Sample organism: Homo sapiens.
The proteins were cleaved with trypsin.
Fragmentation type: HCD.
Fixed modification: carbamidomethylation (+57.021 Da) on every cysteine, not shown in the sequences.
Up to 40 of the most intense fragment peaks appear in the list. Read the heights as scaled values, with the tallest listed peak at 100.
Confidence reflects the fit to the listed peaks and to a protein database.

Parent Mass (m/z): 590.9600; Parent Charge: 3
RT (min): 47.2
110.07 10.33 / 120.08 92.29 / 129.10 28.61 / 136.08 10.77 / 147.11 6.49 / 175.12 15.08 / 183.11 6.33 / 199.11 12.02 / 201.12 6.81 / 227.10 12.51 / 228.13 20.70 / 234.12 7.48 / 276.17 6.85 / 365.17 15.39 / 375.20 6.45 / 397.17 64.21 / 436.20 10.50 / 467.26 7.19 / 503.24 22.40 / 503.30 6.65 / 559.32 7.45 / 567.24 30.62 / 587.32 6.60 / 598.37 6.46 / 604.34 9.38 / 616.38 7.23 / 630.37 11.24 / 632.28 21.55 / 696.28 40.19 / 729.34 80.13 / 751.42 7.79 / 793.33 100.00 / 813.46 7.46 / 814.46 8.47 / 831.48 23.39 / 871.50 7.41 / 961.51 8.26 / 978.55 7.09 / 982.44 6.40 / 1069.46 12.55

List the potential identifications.
INFKLTNFPEMM(+15.99)NR
How sure: highly likely

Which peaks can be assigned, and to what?
y1 +R (175.12), y3 +M(+15.99)N (436.20), y4 +M (567.24), y5 +E (696.28), y6 +P (793.33), y6++ (397.17), b2 +IN (228.13), b3 +F (375.20), b4 +K (503.30), b5 +L (616.38), b7 +TN (831.48), b8 +F (978.55), y4-CH4SO (503.24), y5-CH4SO (632.28), y6-CH4SO (729.34), y6-CH4SO++ (365.17), b5-H2O (598.37), b7-H2O (813.46), b8-NH3 (961.51), internal-PE-CO (199.11), internal-PE (227.10), internal-FK (276.17), Imm-F (120.08)